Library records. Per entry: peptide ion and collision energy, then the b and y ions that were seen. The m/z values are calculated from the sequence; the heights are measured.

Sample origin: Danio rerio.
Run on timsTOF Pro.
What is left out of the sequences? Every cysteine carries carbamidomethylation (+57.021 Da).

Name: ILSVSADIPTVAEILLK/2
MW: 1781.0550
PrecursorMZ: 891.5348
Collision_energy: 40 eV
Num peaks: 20
227.175 7 b2
314.207 55 b3
373.281 18 y3
413.276 8 b4
486.365 38 y4
500.308 20 b5
571.345 8 b6
615.408 10 y5
686.372 71 b7
686.445 18 y6
785.513 16 y7
799.456 30 b8
886.561 7 y8
983.614 100 y9
1096.698 26 y10
1211.725 17 y11
1282.762 8 y12
1296.705 21 b13
1369.794 33 y13
1468.862 16 y14

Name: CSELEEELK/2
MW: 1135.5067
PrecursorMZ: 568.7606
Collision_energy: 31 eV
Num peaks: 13
248.070 24 b2
260.197 18 y2
377.113 42 b3
389.239 34 y3
490.197 37 b4
518.282 25 y4
619.239 13 b5
647.325 100 y5
748.282 12 b6
760.409 48 y6
877.324 9 b7
889.451 48 y7
976.483 25 y8

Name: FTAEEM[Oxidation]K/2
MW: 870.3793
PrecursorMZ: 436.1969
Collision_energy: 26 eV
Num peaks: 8
249.123 45 b2
294.148 40 y2
423.191 17 y3
449.203 20 b4
552.233 32 y4
623.271 100 y5
724.318 34 y6
725.281 21 b6

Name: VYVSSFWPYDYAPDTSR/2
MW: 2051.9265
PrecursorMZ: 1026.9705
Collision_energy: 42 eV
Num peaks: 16
263.139 58 b2
362.207 42 b3
363.199 44 y3
449.239 72 b4
536.271 9 b5
575.278 100 y5
646.315 18 y6
683.340 30 b6
809.379 48 y7
869.419 31 b7
924.406 42 y8
966.472 24 b8
1087.469 26 y9
1184.522 42 y10
1370.601 20 y11
1604.702 46 y13